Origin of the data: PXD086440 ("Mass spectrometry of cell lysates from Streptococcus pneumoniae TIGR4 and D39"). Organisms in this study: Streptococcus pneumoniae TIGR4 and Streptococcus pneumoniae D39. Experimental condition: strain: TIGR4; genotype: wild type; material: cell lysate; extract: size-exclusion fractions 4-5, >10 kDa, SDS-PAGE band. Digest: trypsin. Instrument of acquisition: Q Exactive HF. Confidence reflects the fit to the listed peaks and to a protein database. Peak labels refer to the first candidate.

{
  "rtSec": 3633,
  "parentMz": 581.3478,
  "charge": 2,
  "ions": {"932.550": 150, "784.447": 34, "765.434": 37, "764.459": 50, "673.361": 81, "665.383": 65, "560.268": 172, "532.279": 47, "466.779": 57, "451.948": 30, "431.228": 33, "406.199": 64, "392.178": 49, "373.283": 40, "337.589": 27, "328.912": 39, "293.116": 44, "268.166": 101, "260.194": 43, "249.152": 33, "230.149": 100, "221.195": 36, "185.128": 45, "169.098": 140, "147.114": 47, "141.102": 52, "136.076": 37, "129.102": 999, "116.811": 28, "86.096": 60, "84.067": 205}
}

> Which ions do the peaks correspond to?
86.096 -> imm. L/I, 129.102 -> y1-H2O, 136.076 -> imm. Y, 147.114 -> y1, 230.149 -> b2, 260.194 -> y2, 268.166 -> int PAV, 373.283 -> y3, 406.199 -> int YEI, 431.228 -> int PAVY, 466.779 -> y8 2+, 665.383 -> y5, 673.361 -> int PAVYEI, 764.459 -> y6, 932.550 -> y8

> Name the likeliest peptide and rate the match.
* TKPAVYEILK (0.99)

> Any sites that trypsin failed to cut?
No missed sites.

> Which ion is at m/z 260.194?
For m/z 260.194, the assignment is y2: the last 2 residues (LK), charge 1+.

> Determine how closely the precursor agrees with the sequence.
The m/z should be 581.3475 in theory, so the error is +0.5 ppm.

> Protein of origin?
Pseudouridine synthase (rluB, A0A0H2ZM97, Streptococcus pneumoniae), residues 158 to 167.